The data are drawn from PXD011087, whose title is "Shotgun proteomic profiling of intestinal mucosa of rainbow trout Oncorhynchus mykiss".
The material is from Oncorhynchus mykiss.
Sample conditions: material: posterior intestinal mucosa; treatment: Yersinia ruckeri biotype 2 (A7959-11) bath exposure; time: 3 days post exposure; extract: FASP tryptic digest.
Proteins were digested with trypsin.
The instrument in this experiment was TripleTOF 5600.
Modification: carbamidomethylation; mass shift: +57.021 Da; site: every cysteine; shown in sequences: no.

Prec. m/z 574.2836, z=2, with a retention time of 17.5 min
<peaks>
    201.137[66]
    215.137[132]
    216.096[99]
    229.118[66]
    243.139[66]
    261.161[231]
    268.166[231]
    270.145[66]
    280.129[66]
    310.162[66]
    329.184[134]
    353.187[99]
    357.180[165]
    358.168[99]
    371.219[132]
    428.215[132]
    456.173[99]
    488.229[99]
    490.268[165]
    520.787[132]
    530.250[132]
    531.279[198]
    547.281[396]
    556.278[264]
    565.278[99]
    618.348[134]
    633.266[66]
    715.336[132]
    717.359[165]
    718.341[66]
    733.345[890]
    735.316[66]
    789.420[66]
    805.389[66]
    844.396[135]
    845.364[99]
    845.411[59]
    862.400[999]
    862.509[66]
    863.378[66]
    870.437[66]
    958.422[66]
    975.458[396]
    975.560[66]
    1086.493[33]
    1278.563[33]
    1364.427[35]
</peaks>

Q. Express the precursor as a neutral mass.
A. That works out to 1146.553 Da: (m/z − 1.00728) × 2.

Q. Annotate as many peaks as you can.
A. y2 261.161 | b3-H2O 268.166 | y7-H2O++ 358.168 | y4 490.268 | b5 530.250 | y5 547.281 | p-H2O++ 565.278 | y7-H2O 715.336 | y7 733.345 | y8-H2O 844.396 | y8-NH3 845.364 | y8 862.400 | y9 975.458

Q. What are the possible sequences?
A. ATIEDAGTQNK (very high)